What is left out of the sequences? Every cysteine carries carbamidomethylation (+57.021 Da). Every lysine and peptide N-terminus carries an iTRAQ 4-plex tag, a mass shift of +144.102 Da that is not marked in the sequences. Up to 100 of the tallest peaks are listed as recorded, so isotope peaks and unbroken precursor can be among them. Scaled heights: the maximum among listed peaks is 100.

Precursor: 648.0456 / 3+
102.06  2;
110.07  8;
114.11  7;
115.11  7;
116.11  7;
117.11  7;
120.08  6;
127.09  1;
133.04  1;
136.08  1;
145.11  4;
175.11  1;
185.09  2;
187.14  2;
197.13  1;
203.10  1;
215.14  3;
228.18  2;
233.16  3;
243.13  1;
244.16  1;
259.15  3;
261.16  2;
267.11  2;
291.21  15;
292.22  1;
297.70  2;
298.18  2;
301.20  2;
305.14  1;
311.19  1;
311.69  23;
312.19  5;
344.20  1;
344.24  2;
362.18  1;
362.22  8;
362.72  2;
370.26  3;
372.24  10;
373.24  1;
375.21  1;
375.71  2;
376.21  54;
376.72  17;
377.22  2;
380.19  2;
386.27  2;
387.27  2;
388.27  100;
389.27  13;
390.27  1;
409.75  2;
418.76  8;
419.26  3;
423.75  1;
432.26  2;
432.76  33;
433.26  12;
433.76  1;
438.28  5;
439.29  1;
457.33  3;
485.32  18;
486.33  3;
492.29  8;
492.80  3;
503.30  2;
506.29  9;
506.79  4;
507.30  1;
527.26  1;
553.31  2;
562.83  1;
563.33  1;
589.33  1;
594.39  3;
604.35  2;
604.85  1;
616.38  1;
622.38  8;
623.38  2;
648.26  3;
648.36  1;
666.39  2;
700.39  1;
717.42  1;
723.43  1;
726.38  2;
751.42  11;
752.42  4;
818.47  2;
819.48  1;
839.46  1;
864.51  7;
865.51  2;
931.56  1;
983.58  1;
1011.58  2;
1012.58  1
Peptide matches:
1) NIIHELFLTTLDPK - 99%
PTMs: only the fixed ones
Formula: C85[13C]6H148N20[15N]2O24
Calculated mass: 1941.1179 Da
Explained intensity: 86%
Cleavages seen: 13 of 13
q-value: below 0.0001
From protein: Acyl-coenzyme A thioesterase 9, mitochondrial (Acot9, Q9R0X4)
Residues: 259-272
Taxon: Mus musculus
Measured neutral mass: 1941.115 Da
Fragment matches:
291.21: y1+
388.27: y2+
503.30: y3+
616.38: y4+
717.42: y5+
818.47: y6+
931.56: y7+
259.15: b1+
372.24: b2+
485.32: b3+
622.38: b4+
311.69: b4++
751.42: b5+
376.21: b5++
864.51: b6+
432.76: b6++
1011.58: b7+
506.29: b7++
562.83: b8++
370.26: y2-H2O+
700.39: y5-NH3+
423.75: b6-H2O++
604.35: b9-H2O++
344.24: a2+
457.33: a3+
594.39: a4+
723.43: a5+
983.58: a7+
175.11: TT-CO internal
185.09: TT-H2O internal
187.14: LT-CO internal
197.13: LT-H2O internal
203.10: TT internal
215.14: LT internal
233.16: LF-CO internal
243.13: EL internal
261.16: LF internal
267.11: HE internal
362.18: IHE-H2O internal
380.19: IHE internal
527.26: HELF internal
102.06: imm E
110.07: imm H
120.08: imm F
145.11: cleaved tag
114.11: reporter
115.11: reporter
116.11: reporter
117.11: reporter
292.22: y1+ iso1
312.19: b4++ iso1
373.24: b2+ iso1
376.72: b5++ iso1
377.22: b5++ iso2
389.27: y2+ iso1
390.27: y2+ iso2
433.26: b6++ iso1
433.76: b6++ iso2
486.33: b3+ iso1
506.79: b7++ iso1
507.30: b7++ iso2
563.33: b8++ iso1
604.85: b9-H2O++ iso1
623.38: b4+ iso1
752.42: b5+ iso1
819.48: y6+ iso1
865.51: b6+ iso1
1012.58: b7+ iso1

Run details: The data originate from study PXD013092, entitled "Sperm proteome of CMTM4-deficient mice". Derived from Mus musculus. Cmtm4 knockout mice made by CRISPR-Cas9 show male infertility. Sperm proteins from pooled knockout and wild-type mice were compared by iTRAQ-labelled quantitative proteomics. Recorded for this sample: material: sperm; itraq mix: Cmtm4 knockout and wild type. Cleaved with trypsin. Spectrometer: Q Exactive.